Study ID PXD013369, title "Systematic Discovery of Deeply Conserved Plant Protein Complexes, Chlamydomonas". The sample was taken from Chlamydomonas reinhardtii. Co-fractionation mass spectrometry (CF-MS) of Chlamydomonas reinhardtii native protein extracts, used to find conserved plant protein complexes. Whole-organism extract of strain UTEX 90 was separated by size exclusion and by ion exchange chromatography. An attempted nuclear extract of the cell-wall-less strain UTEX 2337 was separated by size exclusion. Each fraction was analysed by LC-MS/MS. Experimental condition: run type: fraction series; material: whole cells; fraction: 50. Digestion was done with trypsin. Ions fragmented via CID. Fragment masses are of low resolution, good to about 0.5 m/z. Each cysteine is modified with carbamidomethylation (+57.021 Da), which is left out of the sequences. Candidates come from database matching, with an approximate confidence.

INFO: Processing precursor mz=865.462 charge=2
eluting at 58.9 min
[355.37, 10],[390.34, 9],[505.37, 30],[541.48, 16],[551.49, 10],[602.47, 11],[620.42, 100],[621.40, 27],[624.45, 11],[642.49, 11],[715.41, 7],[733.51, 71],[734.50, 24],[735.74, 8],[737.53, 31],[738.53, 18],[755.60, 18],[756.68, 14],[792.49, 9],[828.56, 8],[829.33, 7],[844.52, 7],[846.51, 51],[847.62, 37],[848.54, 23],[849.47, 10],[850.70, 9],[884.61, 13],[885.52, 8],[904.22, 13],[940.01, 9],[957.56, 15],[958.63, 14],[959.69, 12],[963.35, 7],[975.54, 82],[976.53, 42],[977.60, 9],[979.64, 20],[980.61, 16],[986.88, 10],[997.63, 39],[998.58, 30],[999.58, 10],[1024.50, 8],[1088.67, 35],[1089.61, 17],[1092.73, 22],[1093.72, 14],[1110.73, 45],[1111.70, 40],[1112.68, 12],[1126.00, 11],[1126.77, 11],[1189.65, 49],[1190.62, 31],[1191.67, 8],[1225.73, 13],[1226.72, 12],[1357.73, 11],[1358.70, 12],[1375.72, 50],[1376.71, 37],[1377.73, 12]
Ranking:
1) GALIWTIELIDDTNR (confidence 99%)
Modified residues: none
Chemical formula: C77H124N20O25
Calculated monoisotopic mass: 1728.9046 Da
Intensity explained: 77%
Backbone bonds with an ion: 9 of 14
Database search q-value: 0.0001
Measured neutral mass: 1728.909 Da
Fragment annotation: 355.37 (b4), 390.34 (y3), 505.37 (y4), 541.48 (b5), 620.42 (y5), 621.40 (y5 M+1), 624.45 (b6-H2O), 642.49 (b6), 715.41 (y6-H2O), 733.51 (y6), 734.50 (y6 M+1), 737.53 (b7-H2O), 738.53 (b7-H2O M+1), 755.60 (b7), 846.51 (y7), 884.61 (b8), 885.52 (b8 M+1), 957.56 (y8-H2O), 975.54 (y8), 976.53 (y8 M+1), 979.64 (b9-H2O), 997.63 (b9), 998.58 (b9 M+1), 1088.67 (y9), 1089.61 (y9 M+1), 1092.73 (b10-H2O), 1093.72 (b10-H2O M+1), 1110.73 (b10), 1111.70 (b10 M+1), 1189.65 (y10), 1190.62 (y10 M+1), 1225.73 (b11), 1226.72 (b11 M+1), 1357.73 (y11-H2O), 1358.70 (y11-NH3), 1375.72 (y11), 1376.71 (y11 M+1)